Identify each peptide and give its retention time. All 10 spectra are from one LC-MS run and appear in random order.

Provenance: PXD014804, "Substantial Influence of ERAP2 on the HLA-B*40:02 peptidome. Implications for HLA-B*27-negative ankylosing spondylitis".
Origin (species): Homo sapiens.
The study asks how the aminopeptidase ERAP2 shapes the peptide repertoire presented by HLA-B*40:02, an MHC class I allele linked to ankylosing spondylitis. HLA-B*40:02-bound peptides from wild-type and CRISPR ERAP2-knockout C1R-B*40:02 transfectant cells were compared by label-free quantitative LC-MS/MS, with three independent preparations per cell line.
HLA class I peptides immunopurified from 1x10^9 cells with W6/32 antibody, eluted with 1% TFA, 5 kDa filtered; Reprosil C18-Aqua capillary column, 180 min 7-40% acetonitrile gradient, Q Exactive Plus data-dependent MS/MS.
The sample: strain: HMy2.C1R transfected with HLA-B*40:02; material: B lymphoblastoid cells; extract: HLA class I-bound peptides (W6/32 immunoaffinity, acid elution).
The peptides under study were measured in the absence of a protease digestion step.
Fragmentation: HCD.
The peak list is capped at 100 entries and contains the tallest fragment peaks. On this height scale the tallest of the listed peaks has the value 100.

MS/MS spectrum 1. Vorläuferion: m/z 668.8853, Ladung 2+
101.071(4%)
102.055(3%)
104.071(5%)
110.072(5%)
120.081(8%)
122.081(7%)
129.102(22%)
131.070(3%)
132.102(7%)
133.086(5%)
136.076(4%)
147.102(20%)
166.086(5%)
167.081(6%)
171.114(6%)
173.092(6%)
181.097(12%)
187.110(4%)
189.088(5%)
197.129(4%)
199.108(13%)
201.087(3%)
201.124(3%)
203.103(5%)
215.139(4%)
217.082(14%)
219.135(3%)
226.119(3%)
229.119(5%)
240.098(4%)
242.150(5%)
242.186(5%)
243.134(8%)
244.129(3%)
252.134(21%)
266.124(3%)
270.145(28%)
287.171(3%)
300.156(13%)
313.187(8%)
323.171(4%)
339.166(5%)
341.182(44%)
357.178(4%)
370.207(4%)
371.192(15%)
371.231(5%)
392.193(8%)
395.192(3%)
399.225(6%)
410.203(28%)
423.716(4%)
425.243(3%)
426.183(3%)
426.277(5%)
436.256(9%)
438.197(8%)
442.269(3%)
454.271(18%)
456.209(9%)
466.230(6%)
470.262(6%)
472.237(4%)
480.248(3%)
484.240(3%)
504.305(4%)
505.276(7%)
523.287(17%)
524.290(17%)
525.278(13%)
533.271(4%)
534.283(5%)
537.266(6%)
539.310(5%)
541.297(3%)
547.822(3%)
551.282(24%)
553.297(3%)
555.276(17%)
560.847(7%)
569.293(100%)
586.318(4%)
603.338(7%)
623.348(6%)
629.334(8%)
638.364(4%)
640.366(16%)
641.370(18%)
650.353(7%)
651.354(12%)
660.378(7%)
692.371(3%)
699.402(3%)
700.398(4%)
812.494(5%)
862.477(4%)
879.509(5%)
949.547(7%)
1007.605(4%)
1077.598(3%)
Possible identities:
  SELKQLIHQQL: near certain
Fragment matches: {"y1": 132.102, "y4": 525.278, "y5": 638.364, "y7": 879.509, "y8": 1007.605, "y8^2": 504.305, "y9^2": 560.847, "b2": 217.082, "b5": 586.318, "b6": 699.402, "b7": 812.494, "b8": 949.547, "b9": 1077.598, "b9^2": 539.310, "b10^2": 603.338, "y2-H2O": 242.150, "y2-NH3": 243.134, "y3-H2O": 370.207, "y3-NH3": 371.192, "y7-NH3": 862.477, "b5-NH3": 569.293, "a2": 189.088, "precursor-NH3^2": 660.378, "int. ELK": 371.231, "Imm-Q": 101.071, "Imm-E": 102.055, "Imm-H": 110.072}
RT: 65.7 min

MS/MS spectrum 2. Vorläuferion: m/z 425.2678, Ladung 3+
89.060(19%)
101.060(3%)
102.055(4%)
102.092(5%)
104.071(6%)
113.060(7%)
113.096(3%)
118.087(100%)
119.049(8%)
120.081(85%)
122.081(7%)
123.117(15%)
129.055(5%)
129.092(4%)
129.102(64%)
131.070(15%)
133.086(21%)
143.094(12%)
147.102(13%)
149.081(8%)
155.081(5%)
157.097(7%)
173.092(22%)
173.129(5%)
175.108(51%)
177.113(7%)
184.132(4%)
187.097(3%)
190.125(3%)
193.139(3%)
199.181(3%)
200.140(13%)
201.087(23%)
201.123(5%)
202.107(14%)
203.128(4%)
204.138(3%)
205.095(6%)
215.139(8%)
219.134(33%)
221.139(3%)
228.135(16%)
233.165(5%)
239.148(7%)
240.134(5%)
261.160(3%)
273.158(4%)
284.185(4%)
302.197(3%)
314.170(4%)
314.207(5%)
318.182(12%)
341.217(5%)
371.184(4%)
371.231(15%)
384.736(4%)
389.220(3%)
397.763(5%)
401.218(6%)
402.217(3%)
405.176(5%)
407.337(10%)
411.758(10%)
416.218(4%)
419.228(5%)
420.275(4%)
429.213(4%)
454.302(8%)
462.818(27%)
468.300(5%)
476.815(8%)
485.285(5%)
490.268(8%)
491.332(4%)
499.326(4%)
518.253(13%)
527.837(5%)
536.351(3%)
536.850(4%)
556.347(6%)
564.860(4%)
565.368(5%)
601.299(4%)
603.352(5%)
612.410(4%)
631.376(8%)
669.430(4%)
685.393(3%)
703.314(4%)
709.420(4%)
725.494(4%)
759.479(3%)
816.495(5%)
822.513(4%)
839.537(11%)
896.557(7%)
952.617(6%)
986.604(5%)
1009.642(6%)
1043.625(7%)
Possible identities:
  KEIKILNIFGV: near certain
Fragment matches: {"y1": 118.087, "y2": 175.108, "b3": 371.231, "b4": 499.326, "b5": 612.410, "b6": 725.494, "b7": 839.537, "b7^2": 420.275, "b8": 952.617, "b8^2": 476.815, "y2-H2O": 157.097, "b2-H2O": 240.134, "b3-H2O^2": 177.113, "b7-NH3": 822.513, "b7-NH3^2": 411.758, "b8-NH3^2": 468.300, "int. IFG": 318.182, "int. ILN": 341.217, "int. ILNI": 454.302, "Imm-E": 102.055, "Imm-F": 120.081}
RT: 96.6 min

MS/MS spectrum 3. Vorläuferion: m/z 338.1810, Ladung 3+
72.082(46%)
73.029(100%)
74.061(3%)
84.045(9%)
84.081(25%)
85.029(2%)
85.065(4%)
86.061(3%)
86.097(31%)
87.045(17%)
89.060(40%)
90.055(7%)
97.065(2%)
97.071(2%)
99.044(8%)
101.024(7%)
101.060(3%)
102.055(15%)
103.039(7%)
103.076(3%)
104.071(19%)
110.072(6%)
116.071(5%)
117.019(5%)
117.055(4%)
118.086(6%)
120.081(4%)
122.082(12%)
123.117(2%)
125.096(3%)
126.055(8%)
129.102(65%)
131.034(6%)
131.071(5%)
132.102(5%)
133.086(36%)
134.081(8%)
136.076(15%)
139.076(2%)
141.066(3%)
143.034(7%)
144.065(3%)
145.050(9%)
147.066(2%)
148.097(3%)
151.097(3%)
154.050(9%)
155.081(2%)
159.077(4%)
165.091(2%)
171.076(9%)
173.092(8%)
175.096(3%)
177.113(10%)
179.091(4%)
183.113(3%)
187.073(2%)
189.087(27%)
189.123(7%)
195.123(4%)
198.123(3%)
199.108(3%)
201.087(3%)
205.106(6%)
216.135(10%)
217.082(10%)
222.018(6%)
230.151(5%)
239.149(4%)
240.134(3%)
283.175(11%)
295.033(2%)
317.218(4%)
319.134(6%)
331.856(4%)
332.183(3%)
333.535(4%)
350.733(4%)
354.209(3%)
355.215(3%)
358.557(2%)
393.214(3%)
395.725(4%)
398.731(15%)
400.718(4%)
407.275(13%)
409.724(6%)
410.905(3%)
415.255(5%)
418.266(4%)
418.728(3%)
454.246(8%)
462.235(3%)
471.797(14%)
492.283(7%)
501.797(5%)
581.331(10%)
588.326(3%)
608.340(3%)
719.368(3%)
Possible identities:
  SESKYTKVA: near certain
Fragment matches: {"y1": 90.055, "y2": 189.123, "y3": 317.218, "y4": 418.266, "y5": 581.331, "y6^2": 355.215, "y7^2": 398.731, "b2": 217.082, "y8-H2O^2": 454.246, "a2": 189.087, "precursor-H2O^3": 332.183, "Imm-V": 72.082, "Imm-T": 74.061, "Imm-E-H2O": 84.045, "Imm-K-NH3": 84.081, "Imm-E": 102.055, "Imm-Y": 136.076}
RT: 21.7 min

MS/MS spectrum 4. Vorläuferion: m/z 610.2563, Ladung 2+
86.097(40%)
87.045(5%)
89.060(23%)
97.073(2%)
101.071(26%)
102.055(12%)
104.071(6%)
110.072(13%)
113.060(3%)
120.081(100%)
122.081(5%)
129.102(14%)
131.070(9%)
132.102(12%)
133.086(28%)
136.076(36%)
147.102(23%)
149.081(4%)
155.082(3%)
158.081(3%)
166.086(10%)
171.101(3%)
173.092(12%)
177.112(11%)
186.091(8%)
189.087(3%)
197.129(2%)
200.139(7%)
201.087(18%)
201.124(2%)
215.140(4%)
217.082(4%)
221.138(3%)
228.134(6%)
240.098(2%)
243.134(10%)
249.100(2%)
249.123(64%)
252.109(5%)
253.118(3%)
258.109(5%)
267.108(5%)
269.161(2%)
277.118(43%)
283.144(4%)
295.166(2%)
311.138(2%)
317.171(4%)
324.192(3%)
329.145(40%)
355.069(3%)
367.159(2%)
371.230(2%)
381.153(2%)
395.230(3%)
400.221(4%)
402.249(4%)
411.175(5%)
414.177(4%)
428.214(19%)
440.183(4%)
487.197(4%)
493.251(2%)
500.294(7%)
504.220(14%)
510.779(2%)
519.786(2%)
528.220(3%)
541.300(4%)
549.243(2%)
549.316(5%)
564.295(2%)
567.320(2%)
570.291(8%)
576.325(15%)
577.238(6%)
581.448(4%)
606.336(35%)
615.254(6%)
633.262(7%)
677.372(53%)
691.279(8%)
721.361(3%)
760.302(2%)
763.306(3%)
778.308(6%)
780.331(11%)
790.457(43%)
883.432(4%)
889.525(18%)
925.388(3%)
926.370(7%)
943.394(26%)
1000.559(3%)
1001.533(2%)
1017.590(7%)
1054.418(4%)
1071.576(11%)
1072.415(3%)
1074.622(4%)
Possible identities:
  FEYFEHNSF: near certain
Fragment matches: {"y1": 166.086, "y2": 253.118, "y3": 367.159, "y4": 504.220, "y5": 633.262, "y6": 780.331, "y7": 943.394, "b2": 277.118, "b3": 440.183, "b8": 1054.418, "y4-NH3": 487.197, "y5-H2O": 615.254, "y6-NH3": 763.306, "y7-H2O": 925.388, "y7-NH3": 926.370, "a2": 249.123, "int. EHN": 381.153, "int. FEH": 414.177, "int. FEHN": 528.220, "int. YFEH": 577.238, "Imm-E": 102.055, "Imm-H": 110.072, "Imm-F": 120.081, "Imm-Y": 136.076}
Looks chimeric with: AEQVIAGFNRL (2+, m/z 609.34): y1 132.102, b2 201.087, b3 329.145, y3 402.249, b4 428.214, b5 541.300, y4 549.316, y5 606.336, y6 677.372, y7 790.457, y8 889.525, y9 1017.590
RT: 75.0 min

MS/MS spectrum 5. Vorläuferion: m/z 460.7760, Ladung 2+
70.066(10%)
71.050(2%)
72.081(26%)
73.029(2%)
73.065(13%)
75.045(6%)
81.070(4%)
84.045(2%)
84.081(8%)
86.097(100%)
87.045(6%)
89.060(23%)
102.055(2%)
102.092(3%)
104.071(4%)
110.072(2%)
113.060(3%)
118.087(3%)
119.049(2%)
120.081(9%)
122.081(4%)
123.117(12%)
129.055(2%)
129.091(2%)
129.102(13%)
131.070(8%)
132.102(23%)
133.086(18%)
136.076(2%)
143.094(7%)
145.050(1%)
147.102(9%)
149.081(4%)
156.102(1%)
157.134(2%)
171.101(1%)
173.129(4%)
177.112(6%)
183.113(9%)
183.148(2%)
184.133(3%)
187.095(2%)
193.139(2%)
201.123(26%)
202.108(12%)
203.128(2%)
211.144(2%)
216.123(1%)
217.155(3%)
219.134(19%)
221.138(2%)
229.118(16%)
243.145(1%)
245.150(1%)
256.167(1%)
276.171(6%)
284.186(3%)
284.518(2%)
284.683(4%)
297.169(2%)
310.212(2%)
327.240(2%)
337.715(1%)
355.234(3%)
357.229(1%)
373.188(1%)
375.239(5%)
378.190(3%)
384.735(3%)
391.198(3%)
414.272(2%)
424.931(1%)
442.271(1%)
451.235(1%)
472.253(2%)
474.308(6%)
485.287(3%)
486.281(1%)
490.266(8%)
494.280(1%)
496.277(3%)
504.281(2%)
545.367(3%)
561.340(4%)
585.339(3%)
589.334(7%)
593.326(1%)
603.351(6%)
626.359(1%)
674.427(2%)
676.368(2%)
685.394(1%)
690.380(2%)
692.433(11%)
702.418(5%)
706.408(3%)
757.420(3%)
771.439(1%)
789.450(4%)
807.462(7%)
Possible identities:
  LDFKVVSL: near certain
Fragment matches: {"y1": 132.102, "y2": 219.134, "y5": 545.367, "y6": 692.433, "y7": 807.462, "b2": 229.118, "b4": 504.281, "b5": 603.351, "b6": 702.418, "b7": 789.450, "y6-H2O": 674.427, "y6-H2O^2": 337.715, "b5-H2O": 585.339, "b6-NH3": 685.394, "b7-H2O": 771.439, "a2": 201.123, "int. FK": 276.171, "int. KVV": 327.240, "int. FKV": 375.239, "int. DFK": 391.198, "int. KVVS": 414.272, "int. FKVV": 474.308, "int. DFKV": 490.266, "Imm-V": 72.081, "Imm-K-NH3": 84.081, "Imm-L/I": 86.097, "Imm-F": 120.081}
RT: 85.9 min

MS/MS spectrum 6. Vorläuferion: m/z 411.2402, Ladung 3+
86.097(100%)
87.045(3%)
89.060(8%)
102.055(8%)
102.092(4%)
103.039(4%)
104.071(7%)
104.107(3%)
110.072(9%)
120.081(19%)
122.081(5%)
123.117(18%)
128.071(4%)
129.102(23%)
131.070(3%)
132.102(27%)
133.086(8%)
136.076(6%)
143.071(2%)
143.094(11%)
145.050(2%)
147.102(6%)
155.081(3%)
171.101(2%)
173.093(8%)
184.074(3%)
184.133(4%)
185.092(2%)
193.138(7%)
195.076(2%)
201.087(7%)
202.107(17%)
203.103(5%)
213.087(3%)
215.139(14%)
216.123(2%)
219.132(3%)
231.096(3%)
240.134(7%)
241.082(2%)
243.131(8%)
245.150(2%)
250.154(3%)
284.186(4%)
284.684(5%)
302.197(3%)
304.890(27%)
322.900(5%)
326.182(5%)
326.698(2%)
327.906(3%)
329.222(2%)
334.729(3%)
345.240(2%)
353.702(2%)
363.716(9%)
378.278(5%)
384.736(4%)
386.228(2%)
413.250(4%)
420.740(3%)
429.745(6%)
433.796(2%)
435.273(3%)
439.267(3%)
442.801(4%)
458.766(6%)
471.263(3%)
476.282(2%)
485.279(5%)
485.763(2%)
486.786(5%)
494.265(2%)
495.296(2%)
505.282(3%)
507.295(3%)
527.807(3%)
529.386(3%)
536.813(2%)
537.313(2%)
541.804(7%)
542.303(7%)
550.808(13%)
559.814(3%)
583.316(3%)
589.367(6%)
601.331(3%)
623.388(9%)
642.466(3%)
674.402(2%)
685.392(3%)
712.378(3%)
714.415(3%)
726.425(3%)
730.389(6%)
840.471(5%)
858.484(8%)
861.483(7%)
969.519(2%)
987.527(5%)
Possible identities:
  IEKFIREPSL: near certain
Fragment matches: {"y1": 132.102, "y2": 219.132, "y5": 601.331, "y6": 714.415, "y7": 861.483, "y8^2": 495.296, "y9^2": 559.814, "b2": 243.131, "b7^2": 458.766, "b8^2": 507.295, "b9^2": 550.808, "y5-H2O": 583.316, "b9-H2O^2": 541.804, "a2": 215.139, "Imm-L/I": 86.097, "Imm-E": 102.055, "Imm-F": 120.081, "b9-H2O^2 M+1": 542.303}
RT: 62.3 min

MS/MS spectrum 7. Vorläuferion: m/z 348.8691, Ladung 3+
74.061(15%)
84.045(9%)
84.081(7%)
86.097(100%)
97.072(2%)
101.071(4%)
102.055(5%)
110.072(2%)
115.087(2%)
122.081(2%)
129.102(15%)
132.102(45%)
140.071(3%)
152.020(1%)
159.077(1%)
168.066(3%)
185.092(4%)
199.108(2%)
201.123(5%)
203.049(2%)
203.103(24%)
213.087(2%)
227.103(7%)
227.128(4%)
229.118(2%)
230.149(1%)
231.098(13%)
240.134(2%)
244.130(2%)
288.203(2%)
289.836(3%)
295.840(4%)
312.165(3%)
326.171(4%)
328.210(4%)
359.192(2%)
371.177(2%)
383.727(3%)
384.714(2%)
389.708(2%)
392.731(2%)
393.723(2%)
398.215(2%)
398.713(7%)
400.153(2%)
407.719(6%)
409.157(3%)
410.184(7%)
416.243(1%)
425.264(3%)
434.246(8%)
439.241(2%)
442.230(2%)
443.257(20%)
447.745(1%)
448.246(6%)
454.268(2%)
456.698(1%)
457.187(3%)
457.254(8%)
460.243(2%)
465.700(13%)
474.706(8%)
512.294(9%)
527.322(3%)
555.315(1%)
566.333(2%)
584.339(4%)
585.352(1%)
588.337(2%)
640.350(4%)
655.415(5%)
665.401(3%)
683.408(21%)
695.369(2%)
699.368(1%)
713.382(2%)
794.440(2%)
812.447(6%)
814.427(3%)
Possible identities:
  TEKTKPEVL: near certain
Fragment matches: {"y1": 132.102, "b2": 231.098, "b3": 359.192, "b4": 460.243, "b5": 588.337, "b7": 814.427, "b7^2": 407.719, "b8^2": 457.254, "b2-H2O": 213.087, "b4-H2O": 442.230, "b7-H2O^2": 398.713, "b8-H2O^2": 448.246, "a1": 74.061, "a2": 203.103, "int. PE-CO": 199.108, "int. EV-CO": 201.123, "int. PE": 227.103, "int. EV": 229.118, "int. KT": 230.149, "int. PEV": 326.171, "int. KPEV": 454.268, "Imm-E-H2O": 84.045, "Imm-K-NH3": 84.081, "Imm-L/I": 86.097, "Imm-E": 102.055}
RT: 30.0 min

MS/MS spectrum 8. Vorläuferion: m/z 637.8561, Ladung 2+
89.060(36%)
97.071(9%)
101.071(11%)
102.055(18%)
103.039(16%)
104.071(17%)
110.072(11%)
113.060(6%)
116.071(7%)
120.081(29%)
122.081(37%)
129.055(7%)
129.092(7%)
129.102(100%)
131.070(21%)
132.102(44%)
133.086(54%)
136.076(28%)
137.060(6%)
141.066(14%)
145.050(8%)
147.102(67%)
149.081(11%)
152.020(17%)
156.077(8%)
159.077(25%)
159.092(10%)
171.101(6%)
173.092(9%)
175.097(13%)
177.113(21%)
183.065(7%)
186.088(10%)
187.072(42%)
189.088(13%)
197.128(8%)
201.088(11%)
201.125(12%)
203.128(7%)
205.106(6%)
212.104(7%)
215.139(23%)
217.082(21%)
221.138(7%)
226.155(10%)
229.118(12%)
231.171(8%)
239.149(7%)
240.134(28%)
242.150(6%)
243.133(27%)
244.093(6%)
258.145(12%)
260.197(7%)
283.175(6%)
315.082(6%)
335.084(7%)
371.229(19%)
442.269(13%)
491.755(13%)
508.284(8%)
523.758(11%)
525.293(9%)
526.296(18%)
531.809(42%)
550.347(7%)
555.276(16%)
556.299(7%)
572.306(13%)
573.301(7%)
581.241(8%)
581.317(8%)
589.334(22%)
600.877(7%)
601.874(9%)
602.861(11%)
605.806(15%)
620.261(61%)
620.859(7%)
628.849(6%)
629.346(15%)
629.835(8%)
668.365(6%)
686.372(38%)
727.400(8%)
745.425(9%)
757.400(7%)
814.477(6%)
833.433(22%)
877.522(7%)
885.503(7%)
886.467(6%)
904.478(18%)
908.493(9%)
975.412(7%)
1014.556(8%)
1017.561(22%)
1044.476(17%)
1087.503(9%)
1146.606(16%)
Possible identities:
  KEIAFPKAEEL: near certain
Fragment matches: {"y1": 132.102, "y6": 686.372, "y7": 833.433, "y8": 904.478, "y9": 1017.561, "y10": 1146.606, "b2": 258.145, "b3": 371.229, "b4": 442.269, "b5": 589.334, "b7": 814.477, "b9": 1014.556, "b10^2": 572.306, "y2-H2O": 243.133, "y8-H2O": 886.467, "b2-H2O": 240.134, "precursor-H2O^2": 628.849, "precursor-NH3^2": 629.346, "int. PKAEE": 555.276, "Imm-E": 102.055, "Imm-F": 120.081}
RT: 63.6 min

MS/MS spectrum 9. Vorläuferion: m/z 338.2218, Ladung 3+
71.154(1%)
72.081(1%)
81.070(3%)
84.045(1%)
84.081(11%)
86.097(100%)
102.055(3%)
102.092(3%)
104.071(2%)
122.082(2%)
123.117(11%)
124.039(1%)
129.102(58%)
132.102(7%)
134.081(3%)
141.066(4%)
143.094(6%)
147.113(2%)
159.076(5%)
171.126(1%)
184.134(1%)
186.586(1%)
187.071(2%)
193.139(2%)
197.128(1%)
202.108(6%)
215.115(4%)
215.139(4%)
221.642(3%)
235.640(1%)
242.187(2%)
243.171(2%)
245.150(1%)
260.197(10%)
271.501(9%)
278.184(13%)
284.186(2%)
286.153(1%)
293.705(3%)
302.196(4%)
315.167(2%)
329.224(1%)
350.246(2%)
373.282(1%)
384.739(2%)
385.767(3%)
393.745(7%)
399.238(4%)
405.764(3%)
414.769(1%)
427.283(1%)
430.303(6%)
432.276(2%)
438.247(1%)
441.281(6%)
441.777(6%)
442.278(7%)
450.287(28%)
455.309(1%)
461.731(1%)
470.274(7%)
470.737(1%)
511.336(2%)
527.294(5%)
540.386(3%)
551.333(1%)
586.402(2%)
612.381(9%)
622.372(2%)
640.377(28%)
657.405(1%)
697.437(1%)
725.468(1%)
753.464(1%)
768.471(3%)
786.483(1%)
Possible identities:
  IERAIGLKL: near certain
Fragment matches: {"y1": 132.102, "y2": 260.197, "y3": 373.282, "y4": 430.303, "y7^2": 385.767, "y8^2": 450.287, "b3": 399.238, "b4": 470.274, "b4^2": 235.640, "b6": 640.377, "b7": 753.464, "b8^2": 441.281, "y2-H2O": 242.187, "y2-NH3": 243.171, "y8-NH3^2": 441.777, "b6-H2O": 622.372, "b8-H2O^2": 432.276, "a2": 215.139, "a4": 442.278, "a6": 612.381, "a7": 725.468, "int. ER": 286.153, "Imm-E-H2O": 84.045, "Imm-K-NH3": 84.081, "Imm-L/I": 86.097, "Imm-E": 102.055}
RT: 60.4 min

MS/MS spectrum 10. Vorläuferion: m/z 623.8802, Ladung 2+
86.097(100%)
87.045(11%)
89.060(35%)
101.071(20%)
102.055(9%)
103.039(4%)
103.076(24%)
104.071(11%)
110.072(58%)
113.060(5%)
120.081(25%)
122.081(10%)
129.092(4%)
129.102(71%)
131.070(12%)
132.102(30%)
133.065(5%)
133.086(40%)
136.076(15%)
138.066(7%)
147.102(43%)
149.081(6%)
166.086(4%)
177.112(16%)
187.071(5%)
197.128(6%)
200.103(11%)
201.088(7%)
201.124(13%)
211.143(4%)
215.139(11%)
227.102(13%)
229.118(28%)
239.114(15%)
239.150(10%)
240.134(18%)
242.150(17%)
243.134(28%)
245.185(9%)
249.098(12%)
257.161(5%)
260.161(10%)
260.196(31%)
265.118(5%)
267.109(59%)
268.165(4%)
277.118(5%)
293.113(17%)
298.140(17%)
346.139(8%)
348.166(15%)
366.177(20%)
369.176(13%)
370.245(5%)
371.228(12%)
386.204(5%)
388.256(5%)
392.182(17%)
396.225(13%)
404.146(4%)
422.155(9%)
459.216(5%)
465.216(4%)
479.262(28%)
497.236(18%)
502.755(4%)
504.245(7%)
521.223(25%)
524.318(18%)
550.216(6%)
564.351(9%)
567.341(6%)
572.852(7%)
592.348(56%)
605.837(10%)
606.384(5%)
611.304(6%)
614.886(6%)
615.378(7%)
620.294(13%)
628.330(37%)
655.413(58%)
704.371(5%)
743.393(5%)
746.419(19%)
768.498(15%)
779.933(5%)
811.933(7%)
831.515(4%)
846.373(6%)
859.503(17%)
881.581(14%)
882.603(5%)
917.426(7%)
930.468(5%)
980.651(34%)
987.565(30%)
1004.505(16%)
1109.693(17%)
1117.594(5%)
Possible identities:
  HEVLLPGLQKL: near certain
Fragment matches: {"y1": 132.102, "y2": 260.196, "y3": 388.256, "y6": 655.413, "y7": 768.498, "y8": 881.581, "y9": 980.651, "y10": 1109.693, "b2": 267.109, "b3": 366.177, "b4": 479.262, "b5": 592.348, "b7": 746.419, "b8": 859.503, "b9": 987.565, "y3-H2O": 370.245, "y3-NH3": 371.228, "b2-H2O": 249.098, "b3-H2O": 348.166, "a2": 239.114, "a5": 564.351, "int. EV-CO": 201.124, "int. LP": 211.143, "int. EV": 229.118, "int. LQ": 242.150, "int. QK": 257.161, "int. LPG": 268.165, "int. PGLQ": 396.225, "int. PGLQK": 524.318, "Imm-L/I": 86.097, "Imm-Q": 101.071, "Imm-E": 102.055, "Imm-H": 110.072}
RT: 77.9 min